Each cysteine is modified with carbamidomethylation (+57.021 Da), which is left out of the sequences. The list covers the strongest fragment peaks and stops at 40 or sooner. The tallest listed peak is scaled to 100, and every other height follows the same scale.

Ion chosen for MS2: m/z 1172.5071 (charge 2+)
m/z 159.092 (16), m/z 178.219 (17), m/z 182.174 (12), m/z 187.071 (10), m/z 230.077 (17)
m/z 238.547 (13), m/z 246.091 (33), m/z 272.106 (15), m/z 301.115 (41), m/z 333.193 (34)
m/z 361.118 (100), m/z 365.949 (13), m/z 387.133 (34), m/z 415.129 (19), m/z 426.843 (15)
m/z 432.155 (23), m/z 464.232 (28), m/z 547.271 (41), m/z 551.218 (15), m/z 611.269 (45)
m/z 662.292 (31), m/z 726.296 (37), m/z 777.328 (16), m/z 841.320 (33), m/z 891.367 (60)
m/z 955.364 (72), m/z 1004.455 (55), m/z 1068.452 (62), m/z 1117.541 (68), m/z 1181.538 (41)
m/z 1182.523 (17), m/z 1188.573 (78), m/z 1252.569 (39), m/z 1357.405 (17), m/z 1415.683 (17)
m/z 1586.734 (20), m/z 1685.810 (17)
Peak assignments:
| m/z | ion |
|---|---|
| 159.092 | imm. W |
| 187.071 | int DA |
| 230.077 | int ND |
| 246.091 | b2 |
| 301.115 | int NDA |
| 333.193 | y2 |
| 361.118 | b3 |
| 415.129 | b4-NH3 |
| 432.155 | b4 |
| 464.232 | y3 |
| 547.271 | y4-CH4SO |
| 611.269 | y4 |
| 726.296 | y5 |
| 777.328 | y6-CH4SO |
| 841.320 | y6 |
| 891.367 | y7-CH4SO |
| 955.364 | y7 |
| 1004.455 | y8-CH4SO |
| 1068.452 | y8 |
| 1117.541 | y9-CH4SO |
| 1181.538 | y9 |
| 1188.573 | y10-CH4SO |
| 1252.569 | y10 |
Ranking:
1. MNDAFDGNNLALLNDDM[Oxidation]MWK (confidence 0.85)
2. MNDAFDGNNLALLNDDMM[Oxidation]WK (confidence 0.10)
Modifications: oxidation on M17 | Theoretical neutral mass: 2342.9970 Da | Matched intensity: 79% | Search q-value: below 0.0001 | Taxon: Flavobacterium johnsoniae | Precursor neutral mass: 2343.000 Da | Order taken from the database: M1-N2, F5-L10, W19-K20

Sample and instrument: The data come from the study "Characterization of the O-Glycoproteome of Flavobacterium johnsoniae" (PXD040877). This sample is of Flavobacterium johnsoniae UW101 origin. Conditions of this sample: strain: UW101; extract: SDS-PAGE gel bands, trypsin digest. Proteins were cut into peptides with trypsin. Instrument: Orbitrap Fusion Lumos.